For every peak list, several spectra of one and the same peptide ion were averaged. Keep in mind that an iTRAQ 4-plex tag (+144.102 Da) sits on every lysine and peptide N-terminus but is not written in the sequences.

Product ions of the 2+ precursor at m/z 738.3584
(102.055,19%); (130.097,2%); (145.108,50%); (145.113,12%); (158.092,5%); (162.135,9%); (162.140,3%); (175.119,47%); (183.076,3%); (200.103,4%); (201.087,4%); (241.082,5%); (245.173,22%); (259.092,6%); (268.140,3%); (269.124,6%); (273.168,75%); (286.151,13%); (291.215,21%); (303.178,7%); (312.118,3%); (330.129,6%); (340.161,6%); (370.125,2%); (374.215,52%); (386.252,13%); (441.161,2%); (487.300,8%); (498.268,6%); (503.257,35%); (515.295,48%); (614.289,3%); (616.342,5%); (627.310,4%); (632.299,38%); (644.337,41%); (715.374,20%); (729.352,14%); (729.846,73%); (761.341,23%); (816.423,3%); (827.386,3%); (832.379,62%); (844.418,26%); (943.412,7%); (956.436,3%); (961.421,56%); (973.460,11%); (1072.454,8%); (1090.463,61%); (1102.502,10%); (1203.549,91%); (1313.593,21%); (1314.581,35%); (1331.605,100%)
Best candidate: QLEEAEEEAQR
Reliability: very high, 99%
Mods: only the fixed ones
Elemental formula: C57[13C]3H98N17[15N]O25
Calculated monoisotopic mass: 1474.7022 Da
Matched intensity: 82%
Labelled peaks:
* 175.119 = y1+
* 303.178 = y2+
* 374.215 = y3+
* 503.257 = y4+
* 632.299 = y5+
* 761.341 = y6+
* 832.379 = y7+
* 961.421 = y8+
* 1090.463 = y9+
* 1203.549 = y10+
* 273.168 = b1+
* 386.252 = b2+
* 515.295 = b3+
* 644.337 = b4+
* 715.374 = b5+
* 844.418 = b6+
* 973.460 = b7+
* 1102.502 = b8+
* 158.092 = y1-NH3+
* 286.151 = y2-NH3+
* 614.289 = y5-H2O+
* 943.412 = y8-H2O+
* 1072.454 = y9-H2O+
* 498.268 = b3-NH3+
* 627.310 = b4-NH3+
* 827.386 = b6-NH3+
* 956.436 = b7-NH3+
* 245.173 = a1+
* 487.300 = a3+
* 616.342 = a4+
* 816.423 = a6+
* 729.352 = precursor-H2O++
* 729.846 = precursor-NH3++
* 183.076 = internal EA-H2O
* 200.103 = internal AQ
* 201.087 = internal EA
* 241.082 = internal EE-H2O
* 259.092 = internal EE
* 312.118 = internal EEA-H2O
* 330.129 = internal EEA
* 102.055 = imm E
* 145.108 = tag ion

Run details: The analysed material came from Plasmodium falciparum. The method of fragmentation was HCD.